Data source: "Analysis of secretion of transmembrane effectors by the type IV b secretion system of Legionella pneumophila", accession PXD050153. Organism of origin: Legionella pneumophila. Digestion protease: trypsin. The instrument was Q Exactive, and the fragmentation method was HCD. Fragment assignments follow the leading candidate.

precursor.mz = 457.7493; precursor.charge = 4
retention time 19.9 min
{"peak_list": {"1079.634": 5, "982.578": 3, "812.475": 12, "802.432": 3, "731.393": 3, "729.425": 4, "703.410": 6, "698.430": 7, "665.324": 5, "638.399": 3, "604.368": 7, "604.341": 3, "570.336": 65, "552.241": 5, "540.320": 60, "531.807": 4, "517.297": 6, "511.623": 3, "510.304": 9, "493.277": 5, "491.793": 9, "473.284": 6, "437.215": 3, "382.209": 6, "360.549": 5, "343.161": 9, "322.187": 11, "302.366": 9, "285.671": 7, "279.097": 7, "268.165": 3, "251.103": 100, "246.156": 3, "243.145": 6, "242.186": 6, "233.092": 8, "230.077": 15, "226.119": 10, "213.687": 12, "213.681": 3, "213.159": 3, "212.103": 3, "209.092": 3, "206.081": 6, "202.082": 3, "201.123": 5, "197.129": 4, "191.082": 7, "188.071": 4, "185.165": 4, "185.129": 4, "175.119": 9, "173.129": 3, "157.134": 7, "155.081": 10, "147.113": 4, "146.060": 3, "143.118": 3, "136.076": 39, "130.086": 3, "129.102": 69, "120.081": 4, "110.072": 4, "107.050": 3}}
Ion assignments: 175.119 y1; 246.156 y2; 473.284 y4; 570.336 y5; 285.671 y5++; 698.430 y6; 812.475 y7; 982.578 y9; 491.793 y9++; 1079.634 y10; 540.320 y10++; 360.549 y10+++; 604.368 y11++; 517.297 y14+++; 279.097 b2; 531.807 y10-NH3++; 251.103 a2; 155.081 int PG; 157.134 int IA-CO; 185.129 int IA; 202.082 int ND-CO; 212.103 int PN; 230.077 int ND; 242.186 int LK; 243.145 int NK; 268.165 int PGI; 343.161 int NDL; 382.209 int PGIN; 510.304 int PGINK; 136.076 imm. Y
Proposed sequence: DYNDLKPGINKPNIAR [confident, 99%]
Mods: none
Formula: C80H130N24O25
Calculated mass: 1826.9639 Da
Mass error: +2.3 ppm
Intensity explained: 66%
Cleavages seen: 10 of 15
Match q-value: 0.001
Species: Legionella pneumophila
Observed mass: 1826.968 Da